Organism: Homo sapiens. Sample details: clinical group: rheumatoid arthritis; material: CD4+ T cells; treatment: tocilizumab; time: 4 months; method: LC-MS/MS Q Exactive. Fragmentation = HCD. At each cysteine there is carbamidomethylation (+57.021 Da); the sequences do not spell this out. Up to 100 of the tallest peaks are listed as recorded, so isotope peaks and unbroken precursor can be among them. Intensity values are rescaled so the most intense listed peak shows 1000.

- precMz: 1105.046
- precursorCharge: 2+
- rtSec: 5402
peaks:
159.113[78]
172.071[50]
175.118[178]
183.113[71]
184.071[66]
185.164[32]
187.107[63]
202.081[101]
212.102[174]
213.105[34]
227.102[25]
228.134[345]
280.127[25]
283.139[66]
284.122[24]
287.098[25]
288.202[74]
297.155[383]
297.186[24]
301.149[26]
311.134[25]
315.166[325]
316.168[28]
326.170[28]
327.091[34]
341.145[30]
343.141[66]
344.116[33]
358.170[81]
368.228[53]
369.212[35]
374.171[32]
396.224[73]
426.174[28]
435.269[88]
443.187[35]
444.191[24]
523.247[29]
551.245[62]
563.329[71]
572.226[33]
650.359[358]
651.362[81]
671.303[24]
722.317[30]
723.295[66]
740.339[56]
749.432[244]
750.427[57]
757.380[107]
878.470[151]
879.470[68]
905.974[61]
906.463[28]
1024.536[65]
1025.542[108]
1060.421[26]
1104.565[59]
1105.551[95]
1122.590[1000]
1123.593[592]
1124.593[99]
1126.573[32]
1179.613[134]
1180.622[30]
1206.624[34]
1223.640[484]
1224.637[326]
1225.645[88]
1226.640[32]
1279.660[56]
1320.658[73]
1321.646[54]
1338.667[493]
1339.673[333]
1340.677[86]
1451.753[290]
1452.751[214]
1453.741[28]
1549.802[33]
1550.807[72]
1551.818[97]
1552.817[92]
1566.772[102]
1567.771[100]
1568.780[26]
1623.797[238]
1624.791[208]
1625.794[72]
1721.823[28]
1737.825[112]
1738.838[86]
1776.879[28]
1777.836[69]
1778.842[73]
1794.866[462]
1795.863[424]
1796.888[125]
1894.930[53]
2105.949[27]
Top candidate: INSVGNGDIDTPFEVSQFLR with an M+1 precursor
Assignment confidence: good
Modified residues: none; Formula: C97H150N26O33; Matched intensity: 79%; Cleavages seen: 18 of 19; Protein: Translin-associated protein X (TSNAX, Q99598); Position in protein: 203-222; Residues the ladder does not order: I1-N2
Ion assignments:
1122.590	y9
1123.593	y9 isotope
1338.667	y11
1223.640	y10
1794.866	y16
1795.863	y16 isotope
297.155	b3-H2O
650.359	y5
228.134	b2
1339.673	y11 isotope
1224.637	y10 isotope
315.166	b3
1451.753	y12
749.432	y6
1623.797	y14
1452.751	y12 isotope
1624.791	y14 isotope
175.118	y1
878.470	y7
1737.825	y15
1025.542	y8
1566.772	y13
202.081	internal NS
1567.771	y13 isotope
1124.593	y9 2nd isotope
435.269	y3
1225.645	y10 2nd isotope
1340.677	y11 2nd isotope
1738.838	y15 isotope
358.170	internal NSVG
651.362	y5 isotope
159.113	internal SV-CO
288.202	y2
1320.658	y11-H2O
1778.842	y16-NH3 isotope
396.224	b4-H2O
1625.794	y14 2nd isotope
563.329	y4
1777.836	y16-NH3
879.470	y7 isotope
283.139	internal NSV-H2O
184.071	internal NS-H2O
187.107	internal SV
172.071	internal GN
1206.624	y10-NH3
374.171	internal PFE
1226.640	y10 3rd isotope
316.168	b3 isotope
301.149	internal NSV
1568.780	y13 2nd isotope
287.098	internal NGD